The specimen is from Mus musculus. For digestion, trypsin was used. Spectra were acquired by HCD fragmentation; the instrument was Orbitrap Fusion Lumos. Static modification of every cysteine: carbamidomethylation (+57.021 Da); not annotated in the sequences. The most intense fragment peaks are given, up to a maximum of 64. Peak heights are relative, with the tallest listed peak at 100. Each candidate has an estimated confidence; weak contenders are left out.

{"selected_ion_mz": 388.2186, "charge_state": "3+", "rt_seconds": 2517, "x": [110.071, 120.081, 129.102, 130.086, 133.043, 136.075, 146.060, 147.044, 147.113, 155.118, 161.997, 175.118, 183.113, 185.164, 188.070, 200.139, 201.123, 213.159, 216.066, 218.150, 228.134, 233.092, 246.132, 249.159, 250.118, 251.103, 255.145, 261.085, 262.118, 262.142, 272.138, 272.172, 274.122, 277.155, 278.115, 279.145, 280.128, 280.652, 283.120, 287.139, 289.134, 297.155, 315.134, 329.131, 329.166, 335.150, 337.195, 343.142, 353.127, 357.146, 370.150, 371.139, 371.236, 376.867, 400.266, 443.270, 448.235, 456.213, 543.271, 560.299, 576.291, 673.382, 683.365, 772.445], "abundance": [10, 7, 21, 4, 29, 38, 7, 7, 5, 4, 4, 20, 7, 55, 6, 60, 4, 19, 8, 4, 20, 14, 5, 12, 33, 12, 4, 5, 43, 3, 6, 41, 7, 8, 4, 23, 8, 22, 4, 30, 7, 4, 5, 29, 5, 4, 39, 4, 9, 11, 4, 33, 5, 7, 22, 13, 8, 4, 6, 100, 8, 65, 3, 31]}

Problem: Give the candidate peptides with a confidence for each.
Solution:
* NYLVICKPR	99%

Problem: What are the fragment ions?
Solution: y1 175.118, y2 272.172, y3 400.266, y4 560.299, y4(2+) 280.652, y5 673.382, y5(2+) 337.195, y6 772.445, y7(2+) 443.270, b2 278.115, y2-NH3 255.145, y4-NH3 543.271, y4-NH3(2+) 272.138, b2-NH3 261.085, a2 250.118, LV-CO internal 185.164, LV internal 213.159, YL-CO internal 249.159, IC internal 274.122, YL internal 277.155, CK internal 289.134, Imm-C(cam) 133.043, Imm-Y 136.075

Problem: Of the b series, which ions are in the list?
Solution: b2.

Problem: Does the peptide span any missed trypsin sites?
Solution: No missed sites.

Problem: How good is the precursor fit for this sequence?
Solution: The calculated m/z comes out at 388.2182, for an error of +1.0 ppm.